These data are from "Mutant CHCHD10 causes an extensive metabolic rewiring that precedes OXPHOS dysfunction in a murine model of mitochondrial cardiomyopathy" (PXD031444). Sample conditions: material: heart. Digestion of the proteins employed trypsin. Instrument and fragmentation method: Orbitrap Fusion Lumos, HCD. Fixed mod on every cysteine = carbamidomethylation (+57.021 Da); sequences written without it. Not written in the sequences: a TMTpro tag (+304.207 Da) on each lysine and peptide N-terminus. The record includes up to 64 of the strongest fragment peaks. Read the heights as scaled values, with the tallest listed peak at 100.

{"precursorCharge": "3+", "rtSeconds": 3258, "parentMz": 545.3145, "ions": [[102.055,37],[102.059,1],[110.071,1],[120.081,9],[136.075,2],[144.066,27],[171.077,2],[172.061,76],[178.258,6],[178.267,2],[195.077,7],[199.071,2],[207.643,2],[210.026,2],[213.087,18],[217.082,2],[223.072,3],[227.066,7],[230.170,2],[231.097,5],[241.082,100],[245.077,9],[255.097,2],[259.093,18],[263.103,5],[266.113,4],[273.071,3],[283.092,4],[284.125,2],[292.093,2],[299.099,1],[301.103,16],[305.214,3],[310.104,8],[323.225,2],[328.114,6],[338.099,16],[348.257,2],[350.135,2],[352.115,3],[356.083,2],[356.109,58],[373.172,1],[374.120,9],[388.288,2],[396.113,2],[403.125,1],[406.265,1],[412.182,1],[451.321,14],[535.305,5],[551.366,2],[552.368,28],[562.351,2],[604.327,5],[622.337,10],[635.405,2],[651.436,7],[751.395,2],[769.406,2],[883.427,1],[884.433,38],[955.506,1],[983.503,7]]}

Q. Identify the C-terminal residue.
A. Lysine, written K.

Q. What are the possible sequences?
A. TESFDVVTK
Est. probability: 0.99

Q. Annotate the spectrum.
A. y1 +K = 451.321; y2 +T = 552.368; y3 +V = 651.436; b1 +T = 406.265; b2 +E = 535.305; b3 +S = 622.337; b4 +F = 769.406; b5 +D = 884.433; b6 +V = 983.503; b3-H2O = 604.327; b4-H2O = 751.395; a6 = 955.506; int SFD = 350.135; imm(E) = 102.055; imm(F) = 120.081; tag ion = 305.214

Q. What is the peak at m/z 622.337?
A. The signal at m/z 622.337 is annotated b3: the first 3 residues (TES), charge 1+.

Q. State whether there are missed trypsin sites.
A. Missed sites: 0.